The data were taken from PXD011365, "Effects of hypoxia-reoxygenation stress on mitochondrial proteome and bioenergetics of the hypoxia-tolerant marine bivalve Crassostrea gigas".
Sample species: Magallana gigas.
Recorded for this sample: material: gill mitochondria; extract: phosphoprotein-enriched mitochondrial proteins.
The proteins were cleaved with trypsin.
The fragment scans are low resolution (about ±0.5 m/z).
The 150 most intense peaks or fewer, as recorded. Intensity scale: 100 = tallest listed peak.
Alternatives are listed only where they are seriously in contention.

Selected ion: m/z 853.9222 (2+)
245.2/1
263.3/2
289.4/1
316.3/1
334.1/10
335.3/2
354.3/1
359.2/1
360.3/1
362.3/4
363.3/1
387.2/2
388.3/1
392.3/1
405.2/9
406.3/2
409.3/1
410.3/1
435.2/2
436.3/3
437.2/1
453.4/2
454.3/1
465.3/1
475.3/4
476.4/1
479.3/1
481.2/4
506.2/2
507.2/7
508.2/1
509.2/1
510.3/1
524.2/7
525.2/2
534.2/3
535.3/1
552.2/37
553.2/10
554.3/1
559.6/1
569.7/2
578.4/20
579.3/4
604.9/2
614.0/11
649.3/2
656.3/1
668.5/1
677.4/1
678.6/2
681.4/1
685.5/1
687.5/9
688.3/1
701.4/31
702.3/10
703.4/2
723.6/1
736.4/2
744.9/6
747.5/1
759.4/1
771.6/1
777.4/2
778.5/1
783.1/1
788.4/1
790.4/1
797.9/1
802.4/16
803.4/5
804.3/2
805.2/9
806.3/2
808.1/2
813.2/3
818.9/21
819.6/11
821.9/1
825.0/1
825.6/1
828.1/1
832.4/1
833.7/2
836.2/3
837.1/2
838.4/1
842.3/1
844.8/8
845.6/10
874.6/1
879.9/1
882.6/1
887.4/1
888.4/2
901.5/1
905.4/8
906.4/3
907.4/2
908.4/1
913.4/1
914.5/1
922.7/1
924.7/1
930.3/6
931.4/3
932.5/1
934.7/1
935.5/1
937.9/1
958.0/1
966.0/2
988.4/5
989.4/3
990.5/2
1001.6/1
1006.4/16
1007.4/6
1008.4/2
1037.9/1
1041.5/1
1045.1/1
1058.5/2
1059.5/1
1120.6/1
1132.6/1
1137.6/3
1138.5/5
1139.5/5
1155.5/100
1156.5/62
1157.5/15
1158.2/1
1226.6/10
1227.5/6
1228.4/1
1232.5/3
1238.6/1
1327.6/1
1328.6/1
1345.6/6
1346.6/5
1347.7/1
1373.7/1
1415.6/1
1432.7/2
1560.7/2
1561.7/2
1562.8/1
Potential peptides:
1. AFDFAPQQTPELSQK, 0.99
Mods: none | Precursor mass error: -0.8 ppm | Explained intensity: 68% | Precursor neutral mass: 1705.830 Da | Order not shown by the fragments: P10-E11, S13-K15
Assigned peaks:
b(3): 334.1
y(3): 362.3
y(3) isotope: 363.3
y(4): 475.3
y(4) isotope: 476.4
b(4): 481.2
a(5): 524.2
b(5)-H2O: 534.2
b(5)-H2O isotope: 535.3
b(5): 552.2
b(5) isotope: 553.2
y(10)^2+: 578.4
y(11)^2+: 614.0
y(12)^2+: 687.5
y(6): 701.4
y(6) isotope: 702.3
y(13)^2+: 744.9
y(7): 802.4
y(7) isotope: 803.4
y(14)^2+: 818.9
precursor-H2O^2+: 844.8
b(8)-NH3: 888.4
b(8): 905.4
b(8) isotope: 906.4
b(9)-H2O: 988.4
b(9): 1006.4
b(9) isotope: 1007.4
y(9): 1058.5
y(9) isotope: 1059.5
y(10)-H2O: 1137.6
y(10)-NH3: 1138.5
y(10): 1155.5
y(10) isotope: 1156.5
y(11): 1226.6
y(11) isotope: 1227.5
b(11): 1232.5
b(12): 1345.6
b(12) isotope: 1346.6